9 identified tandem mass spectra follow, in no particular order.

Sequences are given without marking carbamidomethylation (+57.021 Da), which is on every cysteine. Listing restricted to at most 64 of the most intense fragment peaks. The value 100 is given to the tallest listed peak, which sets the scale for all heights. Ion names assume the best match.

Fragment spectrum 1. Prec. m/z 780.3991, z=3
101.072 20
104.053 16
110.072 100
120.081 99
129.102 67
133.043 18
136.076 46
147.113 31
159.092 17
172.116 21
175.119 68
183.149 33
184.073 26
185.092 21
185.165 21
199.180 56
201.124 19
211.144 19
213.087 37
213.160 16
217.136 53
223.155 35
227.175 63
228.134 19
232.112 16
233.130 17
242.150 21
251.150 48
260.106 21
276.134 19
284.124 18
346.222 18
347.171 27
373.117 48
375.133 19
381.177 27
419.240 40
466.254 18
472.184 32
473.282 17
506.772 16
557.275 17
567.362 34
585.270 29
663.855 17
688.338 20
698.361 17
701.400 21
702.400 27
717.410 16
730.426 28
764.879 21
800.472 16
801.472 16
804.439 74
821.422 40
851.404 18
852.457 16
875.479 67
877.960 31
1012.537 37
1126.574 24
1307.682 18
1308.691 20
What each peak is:
- y1 +R, 175.119
- y4 +QGI, 473.282
- y6 +MI, 717.410
- y7 +S, 804.439
- y8 +A, 875.479
- y9 +H, 1012.537
- y9++, 506.772
- y10 +N, 1126.574
- y12++ +SL, 663.855
- y14++ +SD, 764.879
- y15++ +L, 821.422
- y16++ +I, 877.960
- b2 +LP, 211.144
- b5 +DCV, 585.270
- b6 +I, 698.361
- y12-H2O, 1308.691
- a2, 183.149
- a5, 557.275
- PDC internal, 373.117
- DCV internal, 375.133
- PDCV internal, 472.184
- Q immonium, 101.072
- M immonium, 104.053
- H immonium, 110.072
- C(cam) immonium, 133.043
Likeliest peptide: LPDCVILSDSLNHASMIQGIR
Confidence: confident
Matched intensity: 41%
Species: Neurospora crassa

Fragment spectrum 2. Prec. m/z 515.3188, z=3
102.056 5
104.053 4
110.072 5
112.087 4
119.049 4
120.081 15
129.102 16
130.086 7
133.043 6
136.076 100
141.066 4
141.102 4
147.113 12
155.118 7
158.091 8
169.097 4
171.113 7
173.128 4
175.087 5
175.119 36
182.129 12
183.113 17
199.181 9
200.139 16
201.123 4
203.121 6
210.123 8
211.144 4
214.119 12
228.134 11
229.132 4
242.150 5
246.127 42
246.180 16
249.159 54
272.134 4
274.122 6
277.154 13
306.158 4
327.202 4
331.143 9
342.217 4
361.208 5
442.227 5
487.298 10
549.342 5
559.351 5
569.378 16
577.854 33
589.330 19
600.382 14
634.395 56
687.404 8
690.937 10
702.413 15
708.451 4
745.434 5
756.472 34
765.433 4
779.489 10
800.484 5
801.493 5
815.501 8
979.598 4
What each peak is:
- y1 +R, 175.119
- y5, 569.378
- y10++, 549.342
- y11++ +G, 577.854
- y12++ +L, 634.395
- y13++ +L, 690.937
- b2 +YL, 277.154
- y1-NH3, 158.091
- y2-NH3, 229.132
- y3-NH3, 342.217
- y6-NH3, 708.451
- y7-NH3, 779.489
- y9-NH3, 979.598
- a2, 249.159
- LG internal, 171.113
- SL-CO internal, 173.128
- SL-H2O internal, 183.113
- SL internal, 201.123
- PI internal, 211.144
- R-NH3 immonium, 112.087
- Y immonium, 136.076
Likeliest peptide: YLLGTSLARPIIAR
Confidence: probable
Matched intensity: 50%
Species: Neurospora crassa

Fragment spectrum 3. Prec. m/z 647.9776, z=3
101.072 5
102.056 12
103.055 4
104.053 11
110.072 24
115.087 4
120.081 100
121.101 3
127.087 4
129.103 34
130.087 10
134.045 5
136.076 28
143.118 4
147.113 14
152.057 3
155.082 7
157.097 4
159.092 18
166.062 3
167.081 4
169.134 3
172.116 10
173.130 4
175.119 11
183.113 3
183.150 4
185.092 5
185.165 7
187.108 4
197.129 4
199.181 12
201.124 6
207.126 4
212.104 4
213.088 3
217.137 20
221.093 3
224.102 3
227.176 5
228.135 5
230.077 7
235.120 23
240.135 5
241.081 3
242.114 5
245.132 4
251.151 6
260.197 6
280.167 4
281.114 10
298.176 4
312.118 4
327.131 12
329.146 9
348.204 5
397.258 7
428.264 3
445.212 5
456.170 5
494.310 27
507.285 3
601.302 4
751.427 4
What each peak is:
- y1 +K, 147.113
- y2 +I, 260.197
- y3 +H, 397.258
- y4 +P, 494.310
- y6 +AW, 751.427
- b2 +YG, 221.093
- y1-H2O, 129.103
- y1-NH3, 130.087
- b6-CH4SO, 601.302
- PGG internal, 212.104
- GPS-H2O internal, 224.102
- GGD internal, 230.077
- GPS internal, 242.114
- PSL-H2O internal, 280.167
- PSL internal, 298.176
- PGGD internal, 327.131
- PHI internal, 348.204
- PSLM(ox) internal, 445.212
- E immonium, 102.056
- M immonium, 104.053
- H immonium, 110.072
- Y immonium, 136.076
- W immonium, 159.092
Likeliest peptide: YGPSLM(ox)PGGDEAAWPHIK
Confidence: probable
Matched intensity: 42%
Species: Neurospora crassa

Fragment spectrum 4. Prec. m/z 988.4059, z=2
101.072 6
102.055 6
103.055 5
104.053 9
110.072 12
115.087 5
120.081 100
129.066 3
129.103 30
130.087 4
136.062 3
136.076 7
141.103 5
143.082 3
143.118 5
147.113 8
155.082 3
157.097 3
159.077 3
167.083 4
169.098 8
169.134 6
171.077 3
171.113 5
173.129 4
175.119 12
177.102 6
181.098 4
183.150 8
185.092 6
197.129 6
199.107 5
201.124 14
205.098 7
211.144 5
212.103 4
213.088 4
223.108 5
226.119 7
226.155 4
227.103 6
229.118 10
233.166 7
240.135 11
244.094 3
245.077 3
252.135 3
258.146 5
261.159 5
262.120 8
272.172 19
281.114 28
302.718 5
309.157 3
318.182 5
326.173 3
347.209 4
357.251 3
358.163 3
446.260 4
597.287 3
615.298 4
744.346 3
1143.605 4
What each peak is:
- y2 +FD, 281.114
- b2 +VE, 229.118
- b3 +E, 358.163
- b5 +KE, 615.298
- b6 +E, 744.346
- b5-H2O, 597.287
- a2, 201.124
- GFG internal, 262.120
- FGL internal, 318.182
- E immonium, 102.055
- M immonium, 104.053
- F immonium, 120.081
Likeliest peptide: VEEKEESDEDMGFGLFD
Confidence: probable
Matched intensity: 39%

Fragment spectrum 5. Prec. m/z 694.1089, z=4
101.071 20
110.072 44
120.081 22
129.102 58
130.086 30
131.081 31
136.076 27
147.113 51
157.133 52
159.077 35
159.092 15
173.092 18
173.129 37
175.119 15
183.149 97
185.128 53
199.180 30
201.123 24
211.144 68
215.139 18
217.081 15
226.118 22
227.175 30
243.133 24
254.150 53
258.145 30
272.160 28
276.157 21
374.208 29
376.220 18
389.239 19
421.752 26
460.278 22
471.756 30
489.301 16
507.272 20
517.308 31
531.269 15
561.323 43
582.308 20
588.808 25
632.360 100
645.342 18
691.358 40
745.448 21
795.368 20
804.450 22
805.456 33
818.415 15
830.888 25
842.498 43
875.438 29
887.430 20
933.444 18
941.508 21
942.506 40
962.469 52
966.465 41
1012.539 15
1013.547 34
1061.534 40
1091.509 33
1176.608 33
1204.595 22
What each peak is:
- y1 +K, 147.113
- y2 +E, 276.157
- y3 +L, 389.239
- y4 +A, 460.278
- y5 +T, 561.323
- y6 +A, 632.360
- y7 +L, 745.448
- y8 +P, 842.498
- y8++, 421.752
- b2 +AS, 159.077
- b3 +L, 272.160
- b19++, 966.465
- y1-H2O, 129.102
- y1-NH3, 130.086
- y2-H2O, 258.145
- b3-H2O, 254.150
- a2, 131.081
- Q immonium, 101.071
- H immonium, 110.072
Likeliest peptide: ASLASSQLLHQQHTGAGEDPLATALEK
Confidence: probable
Matched intensity: 36%
Species: Neurospora crassa

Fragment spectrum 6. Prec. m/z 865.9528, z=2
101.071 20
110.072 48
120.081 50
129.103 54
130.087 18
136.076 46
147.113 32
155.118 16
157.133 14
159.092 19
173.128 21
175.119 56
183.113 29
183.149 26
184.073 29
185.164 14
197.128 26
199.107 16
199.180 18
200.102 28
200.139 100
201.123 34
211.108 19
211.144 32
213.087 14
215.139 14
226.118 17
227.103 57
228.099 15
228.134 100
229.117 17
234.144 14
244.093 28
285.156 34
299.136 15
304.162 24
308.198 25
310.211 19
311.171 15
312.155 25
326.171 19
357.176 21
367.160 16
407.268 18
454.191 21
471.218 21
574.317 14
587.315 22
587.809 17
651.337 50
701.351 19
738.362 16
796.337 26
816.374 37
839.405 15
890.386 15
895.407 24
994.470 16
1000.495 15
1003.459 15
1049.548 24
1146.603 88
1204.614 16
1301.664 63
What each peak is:
- y1 +K, 147.113
- y6, 738.362
- y7 +T, 839.405
- y9 +PL, 1049.548
- y10 +P, 1146.603
- b2 +NL, 228.134
- b3 +G, 285.156
- b5 +AD, 471.218
- y1-H2O, 129.103
- y1-NH3, 130.087
- y2-NH3, 201.123
- b2-NH3, 211.108
- b5-NH3, 454.191
- a2, 200.139
- GAD internal, 244.093
- LPP internal, 308.198
- DLP internal, 326.171
- LGAD internal, 357.176
- PPLTYE internal, 701.351
- Y immonium, 136.076
Likeliest peptide: NLGADLPPLTYEDLAK as its M+1 isotope
Confidence: probable
Matched intensity: 41%

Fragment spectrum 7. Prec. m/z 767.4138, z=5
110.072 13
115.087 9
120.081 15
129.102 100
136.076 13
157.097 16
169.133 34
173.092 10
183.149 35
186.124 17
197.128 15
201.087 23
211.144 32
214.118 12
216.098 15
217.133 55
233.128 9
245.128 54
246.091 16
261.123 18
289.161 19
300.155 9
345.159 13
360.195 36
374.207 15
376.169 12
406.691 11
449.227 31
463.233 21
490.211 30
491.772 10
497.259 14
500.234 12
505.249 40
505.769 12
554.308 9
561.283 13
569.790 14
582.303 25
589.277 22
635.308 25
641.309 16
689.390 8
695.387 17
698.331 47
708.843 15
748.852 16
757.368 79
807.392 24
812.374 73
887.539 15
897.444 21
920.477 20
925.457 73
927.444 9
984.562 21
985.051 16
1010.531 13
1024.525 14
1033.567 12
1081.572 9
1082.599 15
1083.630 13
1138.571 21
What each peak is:
- y3 +GGR, 289.161
- y4 +A, 360.195
- y5 +H, 497.259
- y7 +GS, 641.309
- y8 +G, 698.331
- y9 +N, 812.374
- y9++, 406.691
- y10 +L, 925.457
- y10++, 463.233
- y11 +V, 1024.525
- y12 +N, 1138.571
- y12++, 569.790
- y13++ +M, 635.308
- y14++ +F, 708.843
- y15++ +P, 757.368
- y15+++, 505.249
- b2 +GV, 157.097
- y15-NH3++, 748.852
- a2, 129.102
- VP-CO internal, 169.133
- PL-CO internal, 183.149
- NV-CO internal, 186.124
- VP internal, 197.128
- PL internal, 211.144
- NV internal, 214.118
- PF-CO internal, 217.133
- PY-CO internal, 233.128
- PF internal, 245.128
- MN internal, 246.091
- PY internal, 261.123
- DLA internal, 300.155
- MNV internal, 345.159
- PLY internal, 374.207
- PFM internal, 376.169
- PFMN internal, 490.211
- PLYAH internal, 582.303
- PFMNV internal, 589.277
- PLYAHI internal, 695.387
- H immonium, 110.072
- F immonium, 120.081
- Y immonium, 136.076
Likeliest peptide: GVPLYAHISDLAGTKKPYVLPVPFMNVLNGGSHAGGR
Confidence: probable
Matched intensity: 77%
Species: Neurospora crassa

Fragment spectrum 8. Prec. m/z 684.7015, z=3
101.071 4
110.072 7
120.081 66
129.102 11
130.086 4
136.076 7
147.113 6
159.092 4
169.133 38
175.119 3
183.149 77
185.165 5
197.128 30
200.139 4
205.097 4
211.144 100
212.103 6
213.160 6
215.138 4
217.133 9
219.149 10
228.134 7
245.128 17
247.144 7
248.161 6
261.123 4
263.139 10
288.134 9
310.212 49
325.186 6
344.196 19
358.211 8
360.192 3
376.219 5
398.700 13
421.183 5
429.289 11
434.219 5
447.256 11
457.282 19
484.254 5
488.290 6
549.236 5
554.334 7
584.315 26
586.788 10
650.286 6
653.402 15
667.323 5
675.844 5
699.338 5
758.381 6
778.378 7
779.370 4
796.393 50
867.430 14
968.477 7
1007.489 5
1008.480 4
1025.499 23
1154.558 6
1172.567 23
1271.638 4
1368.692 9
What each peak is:
- y1 +K, 147.113
- y2 +T, 248.161
- y3 +Q, 376.219
- y4 +A, 447.256
- y5 +H, 584.315
- y6 +D, 699.338
- y7 +P, 796.393
- y7++, 398.700
- y8 +A, 867.430
- y8++, 434.219
- y9 +T, 968.477
- y10 +G, 1025.499
- y11 +F, 1172.567
- y11++, 586.788
- y12 +V, 1271.638
- y13 +P, 1368.692
- y14++ +F, 758.381
- b3 +GGI, 228.134
- b4 +P, 325.186
- y1-H2O, 129.102
- y1-NH3, 130.086
- y3-H2O, 358.211
- y7-H2O, 778.378
- y7-NH3, 779.370
- y10-H2O, 1007.489
- y10-NH3, 1008.480
- y11-H2O, 1154.558
- y13-H2O++, 675.844
- a3, 200.139
- PV-CO internal, 169.133
- IP-CO internal, 183.149
- LV-CO internal, 185.165
- PV internal, 197.128
- FG internal, 205.097
- IP internal, 211.144
- LV internal, 213.160
- FP-CO internal, 217.133
- VF-CO internal, 219.149
- FP internal, 245.128
- VF internal, 247.144
- PLV internal, 310.212
- VFP internal, 344.196
- APDH internal, 421.183
- PLVF internal, 457.282
- PLVFP internal, 554.334
- PDHAQT internal, 650.286
- PLVFPV internal, 653.402
- Q immonium, 101.071
- H immonium, 110.072
- F immonium, 120.081
Likeliest peptide: GGIPLVFPVFGTAPDHAQTK
Confidence: confident
Matched intensity: 91%
Species: Neurospora crassa

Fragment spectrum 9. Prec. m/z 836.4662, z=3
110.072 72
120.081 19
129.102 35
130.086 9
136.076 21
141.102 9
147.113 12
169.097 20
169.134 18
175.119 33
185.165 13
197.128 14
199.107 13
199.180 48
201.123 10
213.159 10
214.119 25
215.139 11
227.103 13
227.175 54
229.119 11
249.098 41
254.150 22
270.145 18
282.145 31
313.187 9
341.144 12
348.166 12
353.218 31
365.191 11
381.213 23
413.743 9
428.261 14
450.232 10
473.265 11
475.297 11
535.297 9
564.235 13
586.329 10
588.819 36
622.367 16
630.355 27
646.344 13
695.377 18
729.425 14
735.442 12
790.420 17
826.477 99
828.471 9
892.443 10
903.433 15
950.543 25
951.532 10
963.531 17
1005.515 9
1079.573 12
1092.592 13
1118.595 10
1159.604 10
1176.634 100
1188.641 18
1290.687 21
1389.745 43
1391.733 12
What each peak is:
- y1 +R, 175.119
- y4 +PVG, 428.261
- y6 +TT, 630.355
- y7 +V, 729.425
- y8 +P, 826.477
- y8++, 413.743
- y9 +H, 963.531
- y13, 1389.745
- y13++, 695.377
- b2 +LL, 227.175
- y9-H2O++, 473.265
- y22-H2O++, 1188.641
- a2, 199.180
- PVG internal, 254.150
- LNH internal, 365.191
- H immonium, 110.072
Likeliest peptide: LLVEEGLNHLPTVEHPVTTPVGR
Confidence: probable
Matched intensity: 38%
Species: Neurospora crassa

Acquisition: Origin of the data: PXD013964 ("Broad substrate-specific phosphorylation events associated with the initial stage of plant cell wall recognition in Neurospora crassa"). The sample derives from Neurospora crassa. Digestion protease: trypsin. Analysis was carried out on Q Exactive.